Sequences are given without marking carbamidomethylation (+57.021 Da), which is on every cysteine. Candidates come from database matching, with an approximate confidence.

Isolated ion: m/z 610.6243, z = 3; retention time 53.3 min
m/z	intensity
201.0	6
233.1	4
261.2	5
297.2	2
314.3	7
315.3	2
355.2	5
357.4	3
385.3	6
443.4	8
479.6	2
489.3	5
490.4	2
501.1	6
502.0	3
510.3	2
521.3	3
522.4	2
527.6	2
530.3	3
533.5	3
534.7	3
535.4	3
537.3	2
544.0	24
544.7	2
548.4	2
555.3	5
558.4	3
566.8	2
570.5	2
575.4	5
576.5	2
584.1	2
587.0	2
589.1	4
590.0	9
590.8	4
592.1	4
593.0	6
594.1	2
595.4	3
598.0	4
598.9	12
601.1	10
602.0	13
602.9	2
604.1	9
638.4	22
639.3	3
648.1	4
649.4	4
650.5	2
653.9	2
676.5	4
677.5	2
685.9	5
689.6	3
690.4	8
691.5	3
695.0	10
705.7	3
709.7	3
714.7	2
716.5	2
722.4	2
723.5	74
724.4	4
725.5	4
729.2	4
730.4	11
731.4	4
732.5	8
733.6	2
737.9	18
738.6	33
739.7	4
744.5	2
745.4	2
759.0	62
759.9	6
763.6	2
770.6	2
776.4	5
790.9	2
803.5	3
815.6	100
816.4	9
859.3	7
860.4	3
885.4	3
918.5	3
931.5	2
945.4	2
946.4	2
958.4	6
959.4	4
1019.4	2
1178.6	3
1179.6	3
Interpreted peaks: 885.4 is y8, 558.4 is y10++, 638.4 is y11++, 695.0 is y12++, 723.5 is y13++, 759.0 is y14++, 815.6 is y15++, 544.0 is y15+++, 314.3 is b3, 385.3 is b4, 945.4 is b9
Best hit: AELAGICDDPSEEKPAK [99%]
Share of listed intensity explained: 44%

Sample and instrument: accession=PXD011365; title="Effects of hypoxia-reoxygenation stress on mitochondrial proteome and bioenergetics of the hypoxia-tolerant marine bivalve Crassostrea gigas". The material is from Magallana gigas. Digestion protease: trypsin. Fragmentation method: CID. Fragment m/z values are accurate only to about 0.5.